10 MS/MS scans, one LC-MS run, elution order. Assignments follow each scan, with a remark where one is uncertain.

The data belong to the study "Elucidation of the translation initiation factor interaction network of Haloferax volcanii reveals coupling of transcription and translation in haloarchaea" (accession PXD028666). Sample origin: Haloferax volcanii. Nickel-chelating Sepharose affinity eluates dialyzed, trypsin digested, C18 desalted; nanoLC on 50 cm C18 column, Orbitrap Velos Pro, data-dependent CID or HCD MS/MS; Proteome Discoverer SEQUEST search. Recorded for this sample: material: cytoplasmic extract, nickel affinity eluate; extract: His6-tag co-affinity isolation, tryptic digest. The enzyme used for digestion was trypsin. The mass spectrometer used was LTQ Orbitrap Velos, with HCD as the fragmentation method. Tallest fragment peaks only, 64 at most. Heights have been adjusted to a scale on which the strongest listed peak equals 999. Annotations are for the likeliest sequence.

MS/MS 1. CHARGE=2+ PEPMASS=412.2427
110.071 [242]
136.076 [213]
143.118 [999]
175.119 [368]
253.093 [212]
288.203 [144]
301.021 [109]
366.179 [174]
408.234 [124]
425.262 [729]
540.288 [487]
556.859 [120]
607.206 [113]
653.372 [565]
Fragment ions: 110.07: imm. H | 143.12: a2 | 175.12: y1 | 253.09: internal-DH | 288.20: y2 | 366.18: internal-IDH | 408.23: y3-NH3 | 425.26: y3 | 540.29: y4 | 653.37: y5
Proposed peptide: AVIDHLR (95%)
Molecular formula: C36H62N12O10 | Calculated monoisotopic mass: 822.4712 Da | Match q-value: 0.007

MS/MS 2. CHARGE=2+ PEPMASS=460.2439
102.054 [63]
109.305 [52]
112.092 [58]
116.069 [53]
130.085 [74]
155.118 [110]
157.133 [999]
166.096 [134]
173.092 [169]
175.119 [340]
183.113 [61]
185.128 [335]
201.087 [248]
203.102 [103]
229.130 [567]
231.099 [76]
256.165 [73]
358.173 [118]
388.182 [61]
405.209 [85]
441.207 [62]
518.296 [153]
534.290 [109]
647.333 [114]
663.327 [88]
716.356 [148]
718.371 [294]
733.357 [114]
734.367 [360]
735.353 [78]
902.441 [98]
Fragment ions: none
Proposed peptide: no confident match

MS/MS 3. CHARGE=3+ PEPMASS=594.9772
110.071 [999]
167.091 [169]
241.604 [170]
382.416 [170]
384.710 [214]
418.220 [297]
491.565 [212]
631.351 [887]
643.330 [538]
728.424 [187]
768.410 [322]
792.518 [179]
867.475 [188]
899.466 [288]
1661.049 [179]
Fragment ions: 110.07: imm. H | 384.71: y8++ | 418.22: b3 | 631.35: y7 | 643.33: b5 | 768.41: y8
Proposed peptide: RNFPQIQMHGGSAAIR (90%)
Molecular formula: C76H123N27O21S | Calculated monoisotopic mass: 1781.9108 Da | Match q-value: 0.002

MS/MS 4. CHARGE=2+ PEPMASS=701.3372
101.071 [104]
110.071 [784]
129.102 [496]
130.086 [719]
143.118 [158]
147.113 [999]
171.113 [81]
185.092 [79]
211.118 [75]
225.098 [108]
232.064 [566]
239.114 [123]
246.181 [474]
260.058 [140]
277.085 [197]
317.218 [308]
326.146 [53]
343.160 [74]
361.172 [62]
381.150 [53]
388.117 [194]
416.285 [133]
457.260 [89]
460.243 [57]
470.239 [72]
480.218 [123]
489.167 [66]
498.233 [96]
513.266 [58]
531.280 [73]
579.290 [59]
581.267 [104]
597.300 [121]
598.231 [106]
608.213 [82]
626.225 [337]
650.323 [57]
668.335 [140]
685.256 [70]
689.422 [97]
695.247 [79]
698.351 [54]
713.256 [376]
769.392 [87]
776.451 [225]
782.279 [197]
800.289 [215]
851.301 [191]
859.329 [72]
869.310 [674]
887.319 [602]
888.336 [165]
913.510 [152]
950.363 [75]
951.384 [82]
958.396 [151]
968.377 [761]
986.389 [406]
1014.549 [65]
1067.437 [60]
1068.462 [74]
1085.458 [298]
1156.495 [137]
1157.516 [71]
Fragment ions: none
Proposed peptide: unidentified

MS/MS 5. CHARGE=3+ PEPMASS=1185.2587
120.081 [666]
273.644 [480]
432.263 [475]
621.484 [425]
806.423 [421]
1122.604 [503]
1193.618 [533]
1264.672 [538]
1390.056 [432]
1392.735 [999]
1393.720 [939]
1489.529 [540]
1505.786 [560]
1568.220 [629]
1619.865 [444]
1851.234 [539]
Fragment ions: 120.08: imm. F | 432.26: y4 | 1122.60: y10 | 1193.62: y11 | 1264.67: y12 | 1392.74: y14 | 1505.79: y15 | 1619.87: y16
Proposed peptide: AEFTGAPAHAGAKPEEGKNANLGAAAATQNLYGISR (60%)

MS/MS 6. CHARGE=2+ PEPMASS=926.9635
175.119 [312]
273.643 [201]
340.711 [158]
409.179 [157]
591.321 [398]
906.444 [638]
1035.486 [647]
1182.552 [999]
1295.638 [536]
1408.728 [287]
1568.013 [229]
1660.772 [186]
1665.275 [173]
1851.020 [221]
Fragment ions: 175.12: y1 | 591.32: y6 | 906.44: y8 | 1035.49: y9 | 1182.55: y10 | 1295.64: y11 | 1408.73: y12
Proposed peptide: GATGGTLLFEWESGGSKR (90%)
Molecular formula: C81H125N23O27 | Calculated monoisotopic mass: 1851.9115 Da | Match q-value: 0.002

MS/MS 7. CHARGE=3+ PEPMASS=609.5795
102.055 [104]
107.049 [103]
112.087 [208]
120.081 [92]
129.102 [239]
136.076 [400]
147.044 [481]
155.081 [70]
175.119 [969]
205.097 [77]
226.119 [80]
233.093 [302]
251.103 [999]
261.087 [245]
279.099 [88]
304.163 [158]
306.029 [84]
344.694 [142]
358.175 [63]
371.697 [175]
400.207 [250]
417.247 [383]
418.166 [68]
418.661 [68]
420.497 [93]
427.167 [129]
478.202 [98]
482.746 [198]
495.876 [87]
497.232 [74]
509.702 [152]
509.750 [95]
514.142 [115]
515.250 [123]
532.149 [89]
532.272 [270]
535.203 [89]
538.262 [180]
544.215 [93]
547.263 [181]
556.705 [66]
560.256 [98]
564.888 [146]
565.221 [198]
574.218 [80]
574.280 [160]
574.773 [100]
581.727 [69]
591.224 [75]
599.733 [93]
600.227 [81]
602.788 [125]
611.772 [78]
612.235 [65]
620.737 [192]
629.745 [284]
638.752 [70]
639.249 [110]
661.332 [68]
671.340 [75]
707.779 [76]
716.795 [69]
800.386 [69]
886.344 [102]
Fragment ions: none
Proposed peptide: unidentified

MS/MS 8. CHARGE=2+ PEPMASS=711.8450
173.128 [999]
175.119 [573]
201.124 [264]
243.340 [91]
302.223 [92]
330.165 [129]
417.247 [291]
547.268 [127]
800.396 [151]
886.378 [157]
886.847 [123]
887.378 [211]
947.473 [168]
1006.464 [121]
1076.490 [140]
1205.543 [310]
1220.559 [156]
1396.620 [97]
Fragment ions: none
Proposed peptide: no peptide assigned

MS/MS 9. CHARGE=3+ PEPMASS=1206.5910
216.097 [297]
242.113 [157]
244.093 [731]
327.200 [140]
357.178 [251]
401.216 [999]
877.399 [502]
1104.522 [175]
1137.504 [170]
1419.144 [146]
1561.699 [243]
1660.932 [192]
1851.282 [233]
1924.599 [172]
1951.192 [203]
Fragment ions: 216.10: a2 | 242.11: internal-PGS | 244.09: b2 | 357.18: b3 | 401.22: y3 | 877.40: y7 | 1104.52: y9 | 1561.70: y13
Proposed peptide: NEIAPGSLPAQGPLPSSFGVHNDDIVQPTYDPER (60%)

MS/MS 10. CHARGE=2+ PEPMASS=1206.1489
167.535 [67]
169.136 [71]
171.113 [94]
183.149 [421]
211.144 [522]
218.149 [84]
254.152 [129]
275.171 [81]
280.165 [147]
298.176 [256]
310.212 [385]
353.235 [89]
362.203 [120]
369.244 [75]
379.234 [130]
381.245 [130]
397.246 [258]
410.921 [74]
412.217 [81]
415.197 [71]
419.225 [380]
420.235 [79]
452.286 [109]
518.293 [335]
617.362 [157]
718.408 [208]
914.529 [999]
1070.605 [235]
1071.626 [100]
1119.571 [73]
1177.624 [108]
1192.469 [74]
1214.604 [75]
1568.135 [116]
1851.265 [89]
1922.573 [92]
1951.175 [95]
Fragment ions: none
Proposed peptide: no peptide assigned